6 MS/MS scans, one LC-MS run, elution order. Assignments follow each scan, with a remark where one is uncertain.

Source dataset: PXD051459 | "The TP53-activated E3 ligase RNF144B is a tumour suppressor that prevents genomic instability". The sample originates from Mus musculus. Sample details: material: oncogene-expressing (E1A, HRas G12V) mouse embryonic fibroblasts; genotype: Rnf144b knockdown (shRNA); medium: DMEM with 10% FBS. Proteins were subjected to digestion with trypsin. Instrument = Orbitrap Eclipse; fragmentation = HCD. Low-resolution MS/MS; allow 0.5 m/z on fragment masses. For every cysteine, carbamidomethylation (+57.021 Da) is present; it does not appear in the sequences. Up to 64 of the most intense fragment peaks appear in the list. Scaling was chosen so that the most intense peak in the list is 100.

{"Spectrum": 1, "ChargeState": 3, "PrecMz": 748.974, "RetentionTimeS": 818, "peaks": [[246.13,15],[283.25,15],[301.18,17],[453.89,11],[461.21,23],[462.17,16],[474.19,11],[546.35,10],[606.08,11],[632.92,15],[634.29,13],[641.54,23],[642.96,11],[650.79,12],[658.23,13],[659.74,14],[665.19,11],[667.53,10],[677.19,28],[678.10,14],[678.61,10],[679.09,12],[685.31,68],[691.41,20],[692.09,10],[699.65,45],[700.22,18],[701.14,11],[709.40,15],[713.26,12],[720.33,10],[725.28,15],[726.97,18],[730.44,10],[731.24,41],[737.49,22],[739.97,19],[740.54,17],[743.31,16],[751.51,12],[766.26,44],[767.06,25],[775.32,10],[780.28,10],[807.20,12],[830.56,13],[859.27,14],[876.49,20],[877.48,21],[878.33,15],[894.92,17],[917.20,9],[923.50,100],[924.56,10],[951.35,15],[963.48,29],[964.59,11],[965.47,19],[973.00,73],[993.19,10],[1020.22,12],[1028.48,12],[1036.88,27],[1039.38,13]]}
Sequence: HPDGEEDGNSDQSQASEATGGR as its M+1 isotope (90%)
Calculated monoisotopic mass: 2242.8959 Da
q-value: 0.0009
Source protein: Melanoma-associated antigen D1 (Maged2, Q9ER67)
Taxon: Mus musculus
Fragment annotation: y5+ = 461.21, y11++ = 546.35, b12++ = 641.54, b6+ = 665.19, y7+ = 677.19, y7+ 13C = 678.10, y8-NH3+ = 731.24, b7+ = 780.28, y9+ = 876.49, b9+ = 951.35, y10+ = 963.48, y10+ 13C = 964.59

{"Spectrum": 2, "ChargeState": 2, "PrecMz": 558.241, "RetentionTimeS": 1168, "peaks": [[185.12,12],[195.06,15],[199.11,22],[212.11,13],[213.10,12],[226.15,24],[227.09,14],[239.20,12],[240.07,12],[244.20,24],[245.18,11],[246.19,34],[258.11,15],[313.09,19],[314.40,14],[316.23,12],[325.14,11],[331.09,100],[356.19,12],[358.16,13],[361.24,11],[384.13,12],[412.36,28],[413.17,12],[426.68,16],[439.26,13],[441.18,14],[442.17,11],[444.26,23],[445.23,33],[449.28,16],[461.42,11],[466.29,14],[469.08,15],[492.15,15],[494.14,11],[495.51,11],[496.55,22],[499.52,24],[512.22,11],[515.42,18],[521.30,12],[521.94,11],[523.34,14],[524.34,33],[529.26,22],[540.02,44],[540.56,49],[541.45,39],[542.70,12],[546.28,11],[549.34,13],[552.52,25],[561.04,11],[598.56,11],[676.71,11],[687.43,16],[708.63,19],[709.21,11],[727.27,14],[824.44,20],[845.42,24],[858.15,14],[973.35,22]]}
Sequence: AADGNYYN[+0.9840]AR (80%)
Fragment annotation: b3-H2O+ = 240.07, y2+ = 246.19, b3+ = 258.11, y3+ = 361.24, y4+ = 524.34, precursor-H2O++ = 549.34, y5+ = 687.43, y8+ = 973.35

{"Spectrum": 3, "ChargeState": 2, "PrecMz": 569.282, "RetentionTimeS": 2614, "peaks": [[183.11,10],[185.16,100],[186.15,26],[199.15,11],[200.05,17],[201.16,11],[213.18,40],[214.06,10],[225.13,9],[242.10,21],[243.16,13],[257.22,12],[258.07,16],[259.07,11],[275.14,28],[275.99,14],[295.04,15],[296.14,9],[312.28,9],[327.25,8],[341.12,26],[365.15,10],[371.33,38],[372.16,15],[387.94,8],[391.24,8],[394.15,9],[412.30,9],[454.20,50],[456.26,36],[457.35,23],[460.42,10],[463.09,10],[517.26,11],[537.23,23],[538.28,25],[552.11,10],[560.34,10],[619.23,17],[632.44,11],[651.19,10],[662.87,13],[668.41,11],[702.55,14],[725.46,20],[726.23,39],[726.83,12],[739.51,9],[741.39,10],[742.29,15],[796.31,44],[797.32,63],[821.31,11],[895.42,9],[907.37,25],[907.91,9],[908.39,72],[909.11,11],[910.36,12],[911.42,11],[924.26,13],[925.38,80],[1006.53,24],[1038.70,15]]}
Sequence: VIQAGMFDQ[+0.9840]K (75%)
Fragment annotation: a2+ = 185.16, b2+ = 213.18, y2-H2O+ = 258.07, b3+ = 341.12, y3+ = 391.24, b4-H2O+ = 394.15, b4+ = 412.30, y4+ = 538.28, precursor-H2O++ = 560.34, y6+ = 726.23, y7+ = 797.32, y8-H2O+ = 907.37, y8+ = 925.38

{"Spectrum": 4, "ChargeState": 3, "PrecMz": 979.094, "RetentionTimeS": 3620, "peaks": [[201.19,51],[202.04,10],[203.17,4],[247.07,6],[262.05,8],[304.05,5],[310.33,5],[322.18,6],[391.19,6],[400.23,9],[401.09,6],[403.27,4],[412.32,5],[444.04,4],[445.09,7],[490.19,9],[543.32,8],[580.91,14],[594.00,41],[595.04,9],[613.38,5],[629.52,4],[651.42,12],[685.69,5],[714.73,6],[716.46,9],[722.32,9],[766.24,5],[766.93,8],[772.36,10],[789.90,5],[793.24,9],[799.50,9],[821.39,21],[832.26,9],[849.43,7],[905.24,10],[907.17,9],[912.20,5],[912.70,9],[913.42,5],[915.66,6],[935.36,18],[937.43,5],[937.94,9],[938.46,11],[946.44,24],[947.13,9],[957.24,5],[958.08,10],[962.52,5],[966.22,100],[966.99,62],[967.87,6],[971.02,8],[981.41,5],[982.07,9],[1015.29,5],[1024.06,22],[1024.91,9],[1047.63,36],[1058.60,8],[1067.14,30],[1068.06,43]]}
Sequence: TVMDGGLESDGPNMTEN[+0.9840]GLEDESRPQR (90%)
Calculated monoisotopic mass: 2934.2607 Da
Source protein: FMR1 autosomal homolog 2 (Fxr2, A0A991EKZ2)
Taxon: Mus musculus
Fragment annotation: b2+ = 201.19, y5++ = 322.18, y3+ = 400.23, b6-H2O+ = 543.32, y10++ = 594.00, y11++ = 651.42, y6+ = 772.36, y14++ = 832.26, y25+++ = 912.70, y16++ = 937.43, y17++ = 966.22, y19++ = 1067.14

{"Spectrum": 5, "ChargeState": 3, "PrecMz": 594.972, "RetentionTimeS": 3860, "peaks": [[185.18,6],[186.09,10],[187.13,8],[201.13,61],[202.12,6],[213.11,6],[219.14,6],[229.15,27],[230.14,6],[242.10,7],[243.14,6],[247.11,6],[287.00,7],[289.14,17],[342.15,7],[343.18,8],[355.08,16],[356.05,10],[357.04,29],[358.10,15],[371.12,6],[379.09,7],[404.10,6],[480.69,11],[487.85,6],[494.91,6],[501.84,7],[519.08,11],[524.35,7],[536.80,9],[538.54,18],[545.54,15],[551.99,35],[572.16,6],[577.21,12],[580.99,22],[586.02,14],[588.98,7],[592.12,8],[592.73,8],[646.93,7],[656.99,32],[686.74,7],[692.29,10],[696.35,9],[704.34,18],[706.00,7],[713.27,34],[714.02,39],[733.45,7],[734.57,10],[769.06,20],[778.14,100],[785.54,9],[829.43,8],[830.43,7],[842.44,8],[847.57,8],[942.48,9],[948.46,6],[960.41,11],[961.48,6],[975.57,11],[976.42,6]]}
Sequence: DLEIERPILGQN[+0.9840]DNR (95%)
Calculated monoisotopic mass: 1781.8908 Da
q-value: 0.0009
Source protein: Protein NDRG3 (Ndrg3, Q9QYF9)
Taxon: Mus musculus
Fragment annotation: a2+ = 201.13, b2+ = 229.15, y2+ = 289.14, y3+ = 404.10, y4+ or y13+++ = 519.08, y10++ = 592.73, y11++ = 656.99, y6+ = 704.34, y12++ = 713.27, y13-H2O++ = 769.06, y13++ = 778.14, b8-H2O+ = 948.46

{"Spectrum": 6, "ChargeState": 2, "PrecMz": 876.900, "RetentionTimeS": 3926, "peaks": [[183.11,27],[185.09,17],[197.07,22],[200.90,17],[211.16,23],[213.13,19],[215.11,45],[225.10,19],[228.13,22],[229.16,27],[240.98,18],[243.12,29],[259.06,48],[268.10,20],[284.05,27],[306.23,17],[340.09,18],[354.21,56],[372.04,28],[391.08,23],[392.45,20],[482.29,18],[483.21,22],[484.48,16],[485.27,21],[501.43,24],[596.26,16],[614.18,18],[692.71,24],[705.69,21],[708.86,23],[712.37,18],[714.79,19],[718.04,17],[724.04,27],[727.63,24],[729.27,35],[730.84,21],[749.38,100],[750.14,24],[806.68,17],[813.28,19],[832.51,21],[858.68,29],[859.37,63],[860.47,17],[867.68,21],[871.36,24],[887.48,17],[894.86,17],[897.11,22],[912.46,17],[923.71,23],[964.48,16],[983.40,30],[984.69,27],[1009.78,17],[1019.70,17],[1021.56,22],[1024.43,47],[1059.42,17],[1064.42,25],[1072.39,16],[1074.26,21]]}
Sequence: ELEELDFQGATEESR (99%)
Calculated monoisotopic mass: 1751.7850 Da
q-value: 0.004
Fragment annotation: a2+ = 215.11, b2-H2O+ = 225.10, b2+ = 243.12, b3-H2O+ = 354.21, b3+ = 372.04, y3+ = 391.08, b4-H2O+ = 483.21, b5-H2O+ = 596.26, b5+ = 614.18, b6+ = 729.27, y7+ = 749.38, y9+ = 1024.43